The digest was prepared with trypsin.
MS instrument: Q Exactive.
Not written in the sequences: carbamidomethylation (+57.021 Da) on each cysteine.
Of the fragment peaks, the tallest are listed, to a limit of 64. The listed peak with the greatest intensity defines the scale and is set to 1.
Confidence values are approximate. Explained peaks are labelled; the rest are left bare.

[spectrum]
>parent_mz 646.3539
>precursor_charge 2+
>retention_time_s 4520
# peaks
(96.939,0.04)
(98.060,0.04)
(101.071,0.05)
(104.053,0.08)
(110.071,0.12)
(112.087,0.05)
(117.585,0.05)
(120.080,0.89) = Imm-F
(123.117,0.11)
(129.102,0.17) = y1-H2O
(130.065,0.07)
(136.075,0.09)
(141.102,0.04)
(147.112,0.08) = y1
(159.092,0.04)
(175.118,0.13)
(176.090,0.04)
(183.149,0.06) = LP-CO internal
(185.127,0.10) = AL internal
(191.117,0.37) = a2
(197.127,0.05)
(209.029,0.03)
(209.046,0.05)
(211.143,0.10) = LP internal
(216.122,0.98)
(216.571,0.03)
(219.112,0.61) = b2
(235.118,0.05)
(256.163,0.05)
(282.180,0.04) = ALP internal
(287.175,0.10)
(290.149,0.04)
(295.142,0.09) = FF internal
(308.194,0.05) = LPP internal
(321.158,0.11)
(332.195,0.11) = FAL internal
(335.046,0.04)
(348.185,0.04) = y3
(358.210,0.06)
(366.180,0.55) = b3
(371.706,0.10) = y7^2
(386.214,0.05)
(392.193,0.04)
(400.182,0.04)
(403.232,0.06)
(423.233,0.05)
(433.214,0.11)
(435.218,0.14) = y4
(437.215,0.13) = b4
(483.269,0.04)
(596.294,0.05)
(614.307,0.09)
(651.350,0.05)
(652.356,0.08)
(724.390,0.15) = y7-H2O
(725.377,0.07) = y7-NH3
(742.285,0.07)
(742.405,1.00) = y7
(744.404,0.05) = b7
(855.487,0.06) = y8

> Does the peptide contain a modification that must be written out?
Nope.

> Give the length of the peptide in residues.
A total of 12 residues.

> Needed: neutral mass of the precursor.
Computed: 1290.693 Da. Method: (m/z − 1.00728) × 2.

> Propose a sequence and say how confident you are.
AFFALPPLSNSK
Estimated confidence: confident, 99%

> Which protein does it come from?
DNA polymerase I (polA, A0A0K2GIU7), residues 16 to 27.

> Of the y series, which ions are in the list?
y1, y3, y4, y7 and y8.

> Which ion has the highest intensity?
m/z 742.405 is due to y7, that is, the last 7 residues (PPLSNSK), charge 1+.